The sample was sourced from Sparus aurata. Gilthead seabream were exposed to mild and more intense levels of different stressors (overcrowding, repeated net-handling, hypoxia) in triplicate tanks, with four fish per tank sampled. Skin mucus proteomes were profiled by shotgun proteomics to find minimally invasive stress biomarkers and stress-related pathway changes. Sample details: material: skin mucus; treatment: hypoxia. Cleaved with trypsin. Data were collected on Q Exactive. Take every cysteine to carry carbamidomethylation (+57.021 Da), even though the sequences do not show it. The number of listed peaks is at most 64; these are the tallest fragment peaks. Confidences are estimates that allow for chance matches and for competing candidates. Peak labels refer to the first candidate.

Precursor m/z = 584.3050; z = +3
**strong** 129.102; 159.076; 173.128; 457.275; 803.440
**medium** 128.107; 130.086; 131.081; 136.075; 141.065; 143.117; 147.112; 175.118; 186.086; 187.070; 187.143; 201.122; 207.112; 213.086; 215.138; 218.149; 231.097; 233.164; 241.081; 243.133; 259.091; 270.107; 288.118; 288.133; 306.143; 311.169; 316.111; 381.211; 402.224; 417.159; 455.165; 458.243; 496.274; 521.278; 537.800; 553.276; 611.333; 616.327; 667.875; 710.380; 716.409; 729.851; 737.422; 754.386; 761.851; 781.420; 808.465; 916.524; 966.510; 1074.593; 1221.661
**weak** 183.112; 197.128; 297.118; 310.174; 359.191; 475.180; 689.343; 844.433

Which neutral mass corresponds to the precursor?
1749.893 Da; that is (m/z − 1.00728) times 3.

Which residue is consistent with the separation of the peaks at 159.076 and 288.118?
The gap comes to 129.042. The residue that fits is glutamate (E), residue mass 129.043.

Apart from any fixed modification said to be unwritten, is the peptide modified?
The answer is no.

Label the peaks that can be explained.
147.112 [y1], 457.275 [y4], 716.409 [y6], 803.440 [y7], 402.224 [y7^2], 916.524 [y8], 1074.593 [y10], 537.800 [y10^2], 1221.661 [y11], 611.333 [y11^2], 667.875 [y12^2], 159.076 [b2], 288.118 [b3], 417.159 [b4], 129.102 [y1-H2O], 130.086 [y1-NH3], 141.065 [b2-H2O], 270.107 [b3-H2O], 131.081 [a2], 173.128 [internal IS-CO], 183.112 [internal IS-H2O], 187.070 [internal GE], 187.143 [internal TI-CO], 197.128 [internal TI-H2O], 201.122 [internal IS], 215.138 [internal TI], 231.097 [internal EE-CO], 241.081 [internal EE-H2O], 243.133 [internal EI], 259.091 [internal EE], 288.133 [internal FGT-H2O], 306.143 [internal FGT], 311.169 [internal PNV], 316.111 [internal GEE], 359.191 [internal GTIS]

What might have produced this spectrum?
TGEEIFGTISMKPNVK (prob. 0.99)

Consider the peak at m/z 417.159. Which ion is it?
The signal at m/z 417.159 corresponds to b4, namely the first 4 residues (TGEE), charge 1+.

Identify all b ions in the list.
b2, b3 and b4.

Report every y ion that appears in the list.
y1, y4, y6, y7, y8, y10, y11 and y12.